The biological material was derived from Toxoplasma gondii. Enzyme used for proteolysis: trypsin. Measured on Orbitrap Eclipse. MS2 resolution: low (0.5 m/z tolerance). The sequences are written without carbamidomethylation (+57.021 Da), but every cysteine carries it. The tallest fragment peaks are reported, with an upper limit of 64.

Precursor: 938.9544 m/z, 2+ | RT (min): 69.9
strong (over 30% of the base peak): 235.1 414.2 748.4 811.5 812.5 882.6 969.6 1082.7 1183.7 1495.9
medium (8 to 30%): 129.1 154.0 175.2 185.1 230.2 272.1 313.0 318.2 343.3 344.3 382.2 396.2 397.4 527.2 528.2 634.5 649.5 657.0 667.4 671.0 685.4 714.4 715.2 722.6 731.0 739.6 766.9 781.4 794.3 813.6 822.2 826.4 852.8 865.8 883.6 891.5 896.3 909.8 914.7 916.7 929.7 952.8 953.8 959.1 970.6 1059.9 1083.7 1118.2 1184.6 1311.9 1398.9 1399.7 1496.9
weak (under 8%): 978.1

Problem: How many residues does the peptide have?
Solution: Residues: 17.

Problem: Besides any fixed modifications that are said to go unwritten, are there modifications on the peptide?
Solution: Yes, it is modified: oxidation on M2.

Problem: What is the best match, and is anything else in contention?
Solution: SM(ox)FPSQTLSAPWNAPAR
How sure: confident, 99%
Could also be: none

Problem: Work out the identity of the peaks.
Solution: y1 175.2 | b2 235.1 | y3 343.3 | b3 382.2 | y4 414.2 | y6 714.4 | y14-H2O^2 739.6 | y14^2 748.4 | y7 811.5 | y7+i 812.5 | y15^2 822.2 | y8 882.6 | y8+i 883.6 | b8-NH3 891.5 | y9 969.6 | y9+i 970.6 | y10 1082.7 | y10+i 1083.7 | y11 1183.7 | y11+i 1184.6 | y12 1311.9 | y13 1398.9 | y14 1495.9 | y14+i 1496.9

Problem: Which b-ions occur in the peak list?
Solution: b2 and b3.

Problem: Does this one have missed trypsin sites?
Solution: Count: 0.

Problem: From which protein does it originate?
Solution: Uncharacterized protein (TGME49_245640, A0A125YPZ5), residues 127 to 143.